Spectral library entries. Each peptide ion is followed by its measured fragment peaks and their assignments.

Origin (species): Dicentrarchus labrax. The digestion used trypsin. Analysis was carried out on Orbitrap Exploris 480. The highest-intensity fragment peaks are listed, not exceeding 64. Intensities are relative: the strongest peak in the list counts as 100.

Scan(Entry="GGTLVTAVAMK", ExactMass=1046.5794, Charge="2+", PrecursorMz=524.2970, ms2=[(905.453, 14), (832.495, 14, "y8"), (792.369, 44), (719.412, 70, "y7"), (714.413, 8), (691.324, 22), (620.344, 72, "y6"), (552.279, 10), (519.292, 13, "y5"), (506.237, 14), (448.260, 9, "y4"), (425.224, 19), (411.694, 8), (410.243, 8, "b5-18"), (349.191, 26, "y3"), (343.196, 15, "internal TAVA"), (329.180, 7, "b4"), (311.172, 23, "b4-18"), (301.187, 8, "a4"), (294.181, 100), (286.152, 21), (283.176, 43), (278.152, 23, "y2"), (276.171, 15), (272.167, 11), (270.146, 8), (250.120, 9), (249.161, 7), (231.117, 42), (216.097, 30, "b3"), (215.139, 13), (203.120, 29), (201.123, 10), (200.140, 10), (198.087, 20, "b3-18"), (197.129, 11), (193.097, 9), (187.144, 33), (185.164, 7), (183.149, 8), (183.112, 8), (178.053, 17), (175.119, 62), (173.129, 13), (173.092, 8), (171.113, 8), (171.092, 11), (170.093, 12), (169.134, 11), (159.093, 9), (159.077, 10), (158.093, 10), (157.134, 10), (155.118, 11), (147.113, 71, "y1"), (143.118, 12), (143.082, 13), (136.076, 94), (133.043, 9), (130.086, 35, "y1-17"), (129.102, 99, "y1-18"), (129.066, 9), (127.050, 8), (120.081, 80)])
Confidence in the match: very strong

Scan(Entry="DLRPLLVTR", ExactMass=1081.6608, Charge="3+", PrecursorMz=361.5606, ms2=[(775.430, 14), (708.440, 20, "b6"), (680.452, 9), (646.387, 9), (623.316, 51), (611.322, 18), (595.355, 74, "b5"), (587.292, 7), (567.361, 34, "a5"), (522.267, 58), (488.318, 32, "y4"), (484.813, 6), (482.275, 8, "b4"), (480.326, 10, "internal LRPL"), (452.331, 6), (448.260, 21), (437.753, 6), (435.233, 25), (427.782, 25, "y7^2"), (401.055, 5), (395.238, 5), (385.219, 40, "b3"), (375.234, 100, "y3"), (359.029, 5), (357.227, 7, "a3"), (346.974, 12), (345.075, 8), (344.987, 8), (343.016, 62), (339.249, 9), (335.175, 13), (326.987, 5), (294.151, 10), (284.184, 24), (277.160, 7), (276.166, 52, "y2"), (259.141, 11, "y2-17"), (253.164, 6), (249.983, 11), (249.159, 23), (247.074, 7), (241.489, 8), (218.120, 9), (215.138, 6), (211.147, 5), (210.025, 7), (204.134, 17), (201.123, 50, "a2"), (193.113, 9, "b3^2"), (185.165, 14), (185.079, 19), (183.149, 25), (183.113, 14), (178.052, 20), (175.119, 50, "y1"), (173.128, 36), (158.093, 11, "y1-17"), (147.113, 25), (136.076, 33), (130.086, 13), (129.102, 23), (129.018, 11), (128.107, 16), (120.081, 8)])
Confidence in the match: very strong

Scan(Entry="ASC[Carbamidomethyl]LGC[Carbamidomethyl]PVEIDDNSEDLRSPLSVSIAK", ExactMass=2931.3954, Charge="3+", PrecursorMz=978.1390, ms2=[(1845.915, 4, "y17"), (1730.903, 3, "y16"), (1615.859, 4, "y15"), (1307.664, 9, "y24^2"), (1253.101, 5), (1251.118, 32, "y23^2"), (1243.113, 3), (1242.596, 4, "y23-17^2"), (1222.607, 13, "y22^2"), (1214.096, 4, "y22-17^2"), (1170.723, 10, "y11"), (1144.077, 22), (1142.591, 100, "y21^2"), (1134.080, 9, "y21-17^2"), (1133.584, 5, "y21-18^2"), (1114.455, 4), (1094.061, 6, "y20^2"), (1044.530, 18, "y19^2"), (1036.010, 3, "y19-17^2"), (1035.525, 4, "y19-18^2"), (979.997, 13, "y18^2"), (968.473, 5), (923.466, 9, "y17^2"), (865.948, 6, "y16^2"), (808.434, 5, "y15^2"), (762.392, 4), (669.312, 3, "internal PVEIDD"), (649.243, 7, "b6"), (631.232, 6, "b6-18"), (621.247, 3, "a6"), (604.368, 5, "y6"), (585.863, 4, "y11^2"), (554.283, 3, "internal PVEID"), (540.225, 3), (506.240, 6), (491.172, 3, "internal C[Carbamidomethyl]LGC[Carbamidomethyl]"), (489.213, 7, "b5"), (471.201, 4, "b5-18"), (439.256, 3, "internal PVEI"), (432.191, 7, "b4"), (418.266, 10, "y4"), (404.194, 3, "a4"), (400.165, 5), (390.210, 3), (357.159, 4, "internal C[Carbamidomethyl]PV"), (348.172, 3), (341.181, 11), (331.232, 3, "y3"), (331.145, 9, "internal C[Carbamidomethyl]LG"), (326.171, 8, "internal PVE"), (319.107, 22, "b3"), (313.187, 5), (301.096, 31, "b3-18"), (274.122, 5, "internal C[Carbamidomethyl]L"), (248.070, 3, "internal SC[Carbamidomethyl]"), (246.127, 8, "internal C[Carbamidomethyl]L-28"), (228.097, 4), (218.150, 10, "y2"), (210.087, 10), (197.128, 5, "internal PV"), (169.134, 6, "internal PV-28"), (147.113, 5, "y1"), (133.043, 23, "Imm-C(cam)"), (129.102, 4, "y1-18")])
Confidence in the match: very strong